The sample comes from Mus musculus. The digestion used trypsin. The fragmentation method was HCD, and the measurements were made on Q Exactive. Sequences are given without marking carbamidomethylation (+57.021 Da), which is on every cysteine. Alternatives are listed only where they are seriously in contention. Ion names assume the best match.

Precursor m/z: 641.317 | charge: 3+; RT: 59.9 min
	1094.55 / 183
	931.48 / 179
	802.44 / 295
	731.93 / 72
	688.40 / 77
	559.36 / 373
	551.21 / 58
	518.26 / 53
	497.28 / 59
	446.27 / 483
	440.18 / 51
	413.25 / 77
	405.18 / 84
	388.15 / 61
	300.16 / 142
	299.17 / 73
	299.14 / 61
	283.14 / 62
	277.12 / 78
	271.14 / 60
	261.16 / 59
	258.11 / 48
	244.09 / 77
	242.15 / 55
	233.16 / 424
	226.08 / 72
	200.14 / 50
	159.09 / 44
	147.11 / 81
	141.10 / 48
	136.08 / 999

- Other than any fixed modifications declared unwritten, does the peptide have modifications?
  Yes, as follows: a diglycine remnant of ubiquitin on K13.

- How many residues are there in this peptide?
  Residues: 14.

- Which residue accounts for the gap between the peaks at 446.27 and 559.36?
  Between the peaks lies a gap of 113.09, matching leucine or isoleucine (L/I), for which the residue mass is 113.08.

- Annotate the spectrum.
  136.08 -> imm(Y), 147.11 -> y(1), 226.08 -> int(EN-H2O), 233.16 -> a(2), 242.15 -> int(LQ), 244.09 -> int(EN), 258.11 -> int(QE), 261.16 -> b(2), 277.12 -> int(EF), 300.16 -> int(GK(gg)), 405.18 -> int(QEF), 413.25 -> int(LGK(gg)), 440.18 -> int(EFY), 446.27 -> y(3), 518.26 -> b(4), 559.36 -> y(4), 688.40 -> y(5), 802.44 -> y(6), 931.48 -> y(7), 1094.55 -> y(8)

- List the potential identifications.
  - FLQEFYYENELGK(gg)K (confidence 99%)

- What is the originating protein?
  DNA replication licensing factor MCM7 (Mcm7, Q61881), residues 16 to 29.

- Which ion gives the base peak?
  The annotation at m/z 136.08 is imm(Y), which stands for the immonium ion of tyrosine.

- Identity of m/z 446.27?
  Assignment for m/z 446.27: y(3), i.e. the last 3 residues (GKK), charge 1+.